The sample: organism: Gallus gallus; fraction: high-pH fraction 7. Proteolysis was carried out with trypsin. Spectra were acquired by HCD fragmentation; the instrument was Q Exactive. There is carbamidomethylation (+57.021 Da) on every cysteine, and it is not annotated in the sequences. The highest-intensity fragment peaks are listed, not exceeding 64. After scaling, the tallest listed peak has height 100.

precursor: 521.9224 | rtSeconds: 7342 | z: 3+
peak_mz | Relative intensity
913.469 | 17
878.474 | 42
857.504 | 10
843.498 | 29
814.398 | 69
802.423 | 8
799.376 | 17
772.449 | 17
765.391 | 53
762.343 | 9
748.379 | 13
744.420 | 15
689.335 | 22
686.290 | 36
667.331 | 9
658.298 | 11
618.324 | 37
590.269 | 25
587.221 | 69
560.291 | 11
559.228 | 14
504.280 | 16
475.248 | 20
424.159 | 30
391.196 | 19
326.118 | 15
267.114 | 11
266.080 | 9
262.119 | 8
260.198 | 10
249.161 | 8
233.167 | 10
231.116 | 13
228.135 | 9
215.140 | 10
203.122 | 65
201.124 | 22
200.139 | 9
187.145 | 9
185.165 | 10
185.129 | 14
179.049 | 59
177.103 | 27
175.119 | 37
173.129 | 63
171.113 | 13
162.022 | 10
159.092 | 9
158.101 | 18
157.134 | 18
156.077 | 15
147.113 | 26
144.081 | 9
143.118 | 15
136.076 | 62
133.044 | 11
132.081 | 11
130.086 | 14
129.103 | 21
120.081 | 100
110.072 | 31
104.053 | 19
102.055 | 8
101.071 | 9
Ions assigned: y1 = 175.119, y3 = 391.196, y4 = 504.280, y5 = 618.324, y6 = 765.391, y7 = 878.474, b4 = 424.159, b5 = 587.221, b6 = 686.290, b7 = 799.376, a5 = 559.228, a6 = 658.298, imm E = 102.055, imm H = 110.072, imm F = 120.081, imm Y = 136.076
Proposed sequence: HGDNYVLFNLSER (prob. 99%)
Molecular formula: C69H102N20O22; Calculated mass: 1562.7478 Da; Error: -1.5 ppm; Intensity explained: 40%; Bonds covered: 8 of 12; Order not shown by the fragments: H1-N4, S11-E12